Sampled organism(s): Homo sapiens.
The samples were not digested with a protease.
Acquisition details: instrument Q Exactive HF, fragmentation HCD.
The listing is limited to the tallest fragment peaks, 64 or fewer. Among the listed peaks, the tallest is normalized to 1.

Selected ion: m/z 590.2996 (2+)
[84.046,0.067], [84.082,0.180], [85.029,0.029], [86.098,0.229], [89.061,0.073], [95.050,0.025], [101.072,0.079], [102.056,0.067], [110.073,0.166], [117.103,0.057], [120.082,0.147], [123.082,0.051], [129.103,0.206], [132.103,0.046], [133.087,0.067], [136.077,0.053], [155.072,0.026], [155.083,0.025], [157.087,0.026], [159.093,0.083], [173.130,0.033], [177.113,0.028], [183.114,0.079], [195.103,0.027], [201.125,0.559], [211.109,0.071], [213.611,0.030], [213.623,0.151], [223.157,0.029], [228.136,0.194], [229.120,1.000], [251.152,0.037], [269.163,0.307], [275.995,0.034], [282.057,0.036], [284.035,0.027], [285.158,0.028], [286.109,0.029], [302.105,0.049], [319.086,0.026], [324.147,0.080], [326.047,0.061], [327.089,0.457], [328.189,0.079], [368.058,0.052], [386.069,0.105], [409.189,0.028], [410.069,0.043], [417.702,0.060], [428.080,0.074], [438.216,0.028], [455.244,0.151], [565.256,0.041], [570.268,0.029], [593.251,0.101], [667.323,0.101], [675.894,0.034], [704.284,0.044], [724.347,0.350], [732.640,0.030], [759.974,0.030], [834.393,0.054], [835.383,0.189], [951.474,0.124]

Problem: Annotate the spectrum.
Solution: imm E-H2O (84.046), imm L/I (86.098), imm Q (101.072), imm E (102.056), imm H (110.073), y1 (132.103), internal GP (155.083), imm W (159.093), a2 (201.125), b2-H2O (211.109), internal VQ (228.136), b2 (229.120), y2-H2O (251.152), y2 (269.163), internal VQG (285.158), internal WH (324.147), b3 (328.189), y7-H2O++ (417.702), y3 (455.244), y4 (570.268), y5 (667.323), y6 (724.347), y7-H2O (834.393), y7-NH3 (835.383), y8 (951.474)

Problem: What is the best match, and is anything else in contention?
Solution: VEVQGPDWHL
ID confidence: firm

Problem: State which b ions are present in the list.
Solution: b2 and b3.

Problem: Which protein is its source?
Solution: Neuroblast differentiation-associated protein AHNAK (AHNAK, Q09666), residues 866 to 875.

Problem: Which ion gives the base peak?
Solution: mz=229.120; ion=b2; description=the first 2 residues (VE), charge 1+

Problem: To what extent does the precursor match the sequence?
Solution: theoretical_mz=590.2933; error=+10.7 ppm.